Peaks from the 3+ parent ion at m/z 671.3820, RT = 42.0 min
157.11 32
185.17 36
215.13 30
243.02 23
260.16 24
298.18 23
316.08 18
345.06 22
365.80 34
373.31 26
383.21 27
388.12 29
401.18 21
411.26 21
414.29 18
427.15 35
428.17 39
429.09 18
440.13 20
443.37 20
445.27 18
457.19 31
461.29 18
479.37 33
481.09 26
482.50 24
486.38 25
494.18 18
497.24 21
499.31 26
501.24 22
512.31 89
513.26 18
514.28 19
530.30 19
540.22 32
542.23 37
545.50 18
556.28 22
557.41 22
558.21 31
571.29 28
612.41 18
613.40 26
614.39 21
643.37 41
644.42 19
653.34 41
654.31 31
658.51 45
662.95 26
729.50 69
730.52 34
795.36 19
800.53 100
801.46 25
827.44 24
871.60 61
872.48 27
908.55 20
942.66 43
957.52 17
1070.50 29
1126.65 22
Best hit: AIIEEGLTDQAAAATAILLK
Certainty: very strong, 99%
Other contenders: none
Modified residues: none
Elemental formula: C89H154N22O30
Monoisotopic mass: 2011.1201 Da
Precursor error: +2.0 ppm
Matched intensity: 40%
Backbone bonds with an ion: 15 of 19
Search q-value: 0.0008
Observed mass: 2011.124 Da
Stretches of unproven order: A1-I2, L7-T8, D9-Q10, L19-K20
Explained peaks:
800.53 y8
729.50 y7
871.60 y9
658.51 y6
942.66 y10
185.17 b2
427.15 b4
730.52 y7 13C
157.11 a2
1070.50 b10
571.29 b11++
872.48 y9 13C
613.40 b6
373.31 y3
801.46 y8 13C
486.38 y4
260.16 y2
827.44 b8
298.18 b3
556.28 b5
557.41 y5

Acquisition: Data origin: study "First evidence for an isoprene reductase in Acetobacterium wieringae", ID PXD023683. Proteolysis was carried out with trypsin. Spectra were acquired by HCD fragmentation; the instrument was Orbitrap Fusion Lumos. Fragment m/z values are accurate only to about 0.5.